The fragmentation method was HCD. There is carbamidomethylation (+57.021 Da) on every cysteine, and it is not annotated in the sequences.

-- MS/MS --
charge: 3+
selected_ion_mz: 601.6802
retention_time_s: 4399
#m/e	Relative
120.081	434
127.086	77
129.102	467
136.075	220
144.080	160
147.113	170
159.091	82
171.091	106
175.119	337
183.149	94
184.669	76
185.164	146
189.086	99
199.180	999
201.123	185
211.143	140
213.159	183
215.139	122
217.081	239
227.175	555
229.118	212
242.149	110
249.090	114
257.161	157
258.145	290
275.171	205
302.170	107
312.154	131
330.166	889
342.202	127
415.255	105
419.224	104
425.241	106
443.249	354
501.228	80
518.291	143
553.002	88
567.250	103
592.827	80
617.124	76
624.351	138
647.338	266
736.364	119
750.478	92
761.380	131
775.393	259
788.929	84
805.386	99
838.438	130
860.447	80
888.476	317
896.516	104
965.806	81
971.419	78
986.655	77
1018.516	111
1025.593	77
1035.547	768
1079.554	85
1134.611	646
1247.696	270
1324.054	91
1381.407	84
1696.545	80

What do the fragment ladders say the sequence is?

The 3+ precursor at m/z 601.6802 corresponds to a neutral mass of 1802.019 Da.

With water plus a proton (19.018) as the starting point, the y ladder from the C-terminus reads:
y1 147.113: +128.095 = K
y2 275.171: +128.058 = Q
y4 518.291: +243.120 = a gap consistent with D + K, or G + W, or R + S
y5 647.338: +129.047 = E
y6 775.393: +128.055 = Q
y7 888.476: +113.083 = L/I
y8 1035.547: +147.071 = F
y9 1134.611: +99.064 = V
y10 1247.696: +113.085 = L/I
Delta (MH+ - last y): 555.33 = unidentified residues

Series: b; read from: N-terminus; start: a proton (1.007):
b2 227.175: +226.168 = possibly L/I + L/I
b4 443.249: +216.074 = a gap consistent with D + T, or E + S

Across the two ladders, b 443.249 to the complement of y 1247.696: 113.09 = L/I

Putting the steps together: [226.168 Da][216.074 Da]LLVFLQE[243.120 Da]QK. This is not a full sequence. L = Leu or Ile.

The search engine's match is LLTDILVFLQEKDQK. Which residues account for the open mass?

226.168: LL, 226.168 by calculation
216.074: TD, 216.075 by calculation
243.120: KD, 243.122 by calculation
Its calculated mass is 1802.019 Da, and the precursor gives 1802.019.

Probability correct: 0.99
Marked peaks:
- 120.081: immonium F
- 129.102: y1-18
- 147.113: y1
- 185.164: LV-28 internal
- 189.086: TD-28 internal
- 199.180: a2
- 201.123: DI-28 internal
- 213.159: LV internal
- 215.139: LT internal
- 217.081: TD internal
- 227.175: b2
- 229.118: DI internal
- 242.149: LQ internal
- 257.161: y2-18
- 258.145: y2-17
- 275.171: y2
- 312.154: LTD-18 internal
- 330.166: LTD internal
- 342.202: DIL internal
- 415.255: a4
- 425.241: b4-18
- 443.249: b4
- 501.228: QEKD internal
- 518.291: y4
- 624.351: y10^2
- 647.338: y5
- 750.478: b7-18
- 775.393: y6
- 788.929: y13^2
- 888.476: y7
- 1018.516: y8-17
- 1035.547: y8
- 1134.611: y9
- 1247.696: y10